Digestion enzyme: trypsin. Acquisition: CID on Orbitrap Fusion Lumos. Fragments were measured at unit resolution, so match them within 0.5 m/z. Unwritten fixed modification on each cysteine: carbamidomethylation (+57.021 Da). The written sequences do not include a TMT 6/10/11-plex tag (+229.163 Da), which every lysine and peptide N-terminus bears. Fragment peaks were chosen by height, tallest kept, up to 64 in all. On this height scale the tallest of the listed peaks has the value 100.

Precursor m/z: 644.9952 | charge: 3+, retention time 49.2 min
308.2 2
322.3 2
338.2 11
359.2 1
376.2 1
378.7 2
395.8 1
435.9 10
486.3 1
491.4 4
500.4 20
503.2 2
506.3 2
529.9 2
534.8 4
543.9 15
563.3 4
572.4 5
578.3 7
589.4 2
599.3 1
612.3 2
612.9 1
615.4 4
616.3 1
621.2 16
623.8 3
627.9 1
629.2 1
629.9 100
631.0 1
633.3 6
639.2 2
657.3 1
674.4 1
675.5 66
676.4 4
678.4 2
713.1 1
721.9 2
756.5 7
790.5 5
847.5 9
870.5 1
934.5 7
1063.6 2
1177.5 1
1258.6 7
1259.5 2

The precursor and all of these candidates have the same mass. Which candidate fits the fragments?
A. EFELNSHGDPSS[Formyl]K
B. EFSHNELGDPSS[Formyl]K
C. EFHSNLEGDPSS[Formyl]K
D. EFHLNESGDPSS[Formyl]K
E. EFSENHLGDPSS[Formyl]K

D; EFHLNESGDPSS[Formyl]K.

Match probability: 85%
Marked peaks:
629.9 b9++
675.5 y4
500.4 b6++
621.2 b9-H2O++ or b9-NH3++
543.9 b7++
338.2 y4++
435.9 b5++
847.5 y6
934.5 y7
1258.6 b9
756.5 b4
578.3 y3
790.5 y5
572.4 b8++
676.4 y4 13C
491.4 y2
563.3 b8-H2O++
534.8 b7-H2O++
615.4 a3
1063.6 y8
322.3 b3++
506.3 b2
1259.5 b9 13C